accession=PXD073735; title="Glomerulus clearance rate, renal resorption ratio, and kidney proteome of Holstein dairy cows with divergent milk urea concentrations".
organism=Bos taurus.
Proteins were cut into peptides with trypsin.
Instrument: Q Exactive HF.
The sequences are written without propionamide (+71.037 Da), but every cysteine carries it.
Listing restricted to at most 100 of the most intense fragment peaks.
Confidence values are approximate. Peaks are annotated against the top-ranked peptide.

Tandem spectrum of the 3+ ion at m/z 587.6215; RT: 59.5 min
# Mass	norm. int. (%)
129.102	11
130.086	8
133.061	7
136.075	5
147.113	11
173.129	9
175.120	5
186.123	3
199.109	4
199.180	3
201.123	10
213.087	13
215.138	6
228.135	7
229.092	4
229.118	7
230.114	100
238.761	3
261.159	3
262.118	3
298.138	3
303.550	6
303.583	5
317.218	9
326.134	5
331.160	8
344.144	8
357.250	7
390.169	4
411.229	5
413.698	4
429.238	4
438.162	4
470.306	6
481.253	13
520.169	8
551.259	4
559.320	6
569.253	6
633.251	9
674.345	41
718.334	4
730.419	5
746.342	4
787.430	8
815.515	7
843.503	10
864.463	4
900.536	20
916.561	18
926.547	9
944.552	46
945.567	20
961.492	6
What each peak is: 147.11 (y1 +K), 317.22 (y3 +GI), 559.32 (y5 +NQ), 674.35 (y6 +D), 787.43 (y7 +I), 520.17 (b5), 633.25 (b6 +I), 746.34 (b7 +L), 129.10 (y1-H2O), 130.09 (y1-NH3), 569.25 (b6-CH4SO)
Interpretation: GGEM[+15.9949]EILNNIDNQGIK
Conf.: near certain, 99%
Chemical formula: C72H121N21O28S; Mass error: +0.9 ppm; Matched intensity: 22%; Backbone bonds with an ion: 8 of 15; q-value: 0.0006; Species: Bos taurus